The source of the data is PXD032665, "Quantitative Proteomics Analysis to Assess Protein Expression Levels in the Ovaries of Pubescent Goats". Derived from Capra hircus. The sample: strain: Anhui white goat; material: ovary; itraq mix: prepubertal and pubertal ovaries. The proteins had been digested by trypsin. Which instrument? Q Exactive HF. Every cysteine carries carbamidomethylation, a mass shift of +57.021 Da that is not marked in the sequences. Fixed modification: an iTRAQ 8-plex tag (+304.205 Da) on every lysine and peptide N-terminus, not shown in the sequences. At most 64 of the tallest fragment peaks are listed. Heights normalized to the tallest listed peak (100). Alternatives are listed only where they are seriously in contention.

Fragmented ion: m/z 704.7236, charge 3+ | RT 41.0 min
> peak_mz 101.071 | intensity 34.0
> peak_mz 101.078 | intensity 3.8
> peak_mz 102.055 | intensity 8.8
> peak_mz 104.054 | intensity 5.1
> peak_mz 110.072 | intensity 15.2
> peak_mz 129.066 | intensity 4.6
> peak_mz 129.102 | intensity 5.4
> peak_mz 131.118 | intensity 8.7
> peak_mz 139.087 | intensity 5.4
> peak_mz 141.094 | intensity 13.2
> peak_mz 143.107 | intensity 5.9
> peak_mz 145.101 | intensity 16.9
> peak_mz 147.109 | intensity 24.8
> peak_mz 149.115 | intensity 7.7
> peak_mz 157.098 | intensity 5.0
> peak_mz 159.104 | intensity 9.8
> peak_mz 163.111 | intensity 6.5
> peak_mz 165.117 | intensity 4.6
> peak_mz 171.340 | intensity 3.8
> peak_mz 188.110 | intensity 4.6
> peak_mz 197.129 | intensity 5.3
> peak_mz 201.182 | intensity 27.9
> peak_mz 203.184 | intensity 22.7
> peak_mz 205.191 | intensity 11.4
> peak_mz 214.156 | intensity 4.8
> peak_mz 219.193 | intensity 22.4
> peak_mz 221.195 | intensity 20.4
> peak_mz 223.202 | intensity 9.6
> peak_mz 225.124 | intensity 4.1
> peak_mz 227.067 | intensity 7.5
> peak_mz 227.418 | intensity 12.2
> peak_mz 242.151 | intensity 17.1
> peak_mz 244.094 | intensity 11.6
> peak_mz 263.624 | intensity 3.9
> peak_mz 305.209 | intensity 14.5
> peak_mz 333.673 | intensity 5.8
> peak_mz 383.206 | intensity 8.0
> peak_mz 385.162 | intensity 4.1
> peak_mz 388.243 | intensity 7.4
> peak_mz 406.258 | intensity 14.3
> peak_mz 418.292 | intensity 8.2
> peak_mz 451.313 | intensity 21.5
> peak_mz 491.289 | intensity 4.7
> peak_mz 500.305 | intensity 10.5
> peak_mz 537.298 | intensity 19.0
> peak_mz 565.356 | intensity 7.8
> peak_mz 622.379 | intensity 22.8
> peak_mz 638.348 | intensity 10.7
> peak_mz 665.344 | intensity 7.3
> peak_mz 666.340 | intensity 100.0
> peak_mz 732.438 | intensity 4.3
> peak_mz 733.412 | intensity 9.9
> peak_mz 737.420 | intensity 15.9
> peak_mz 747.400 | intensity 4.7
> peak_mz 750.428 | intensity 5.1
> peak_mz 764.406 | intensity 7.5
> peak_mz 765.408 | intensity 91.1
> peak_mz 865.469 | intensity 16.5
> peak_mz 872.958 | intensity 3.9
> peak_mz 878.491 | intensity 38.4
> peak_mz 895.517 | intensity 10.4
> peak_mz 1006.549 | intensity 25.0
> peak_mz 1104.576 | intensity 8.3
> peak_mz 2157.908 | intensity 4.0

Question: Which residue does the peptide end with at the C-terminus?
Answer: K, that is, lysine.

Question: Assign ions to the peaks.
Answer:
101.071 → immonium Q
102.055 → immonium E
104.054 → immonium M
214.156 → internal-LQ-28
242.151 → internal-LQ
244.094 → internal-QD
305.209 → whole tag
406.258 → b1
451.313 → y1
537.298 → b2
565.356 → y2
622.379 → y3
638.348 → a3
666.340 → b3
733.412 → y4-17
747.400 → b4-18
765.408 → b4
865.469 → y5
878.491 → b5
1006.549 → b6

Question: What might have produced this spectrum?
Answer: TMEVLQLQDQGNK
Probability correct: 0.99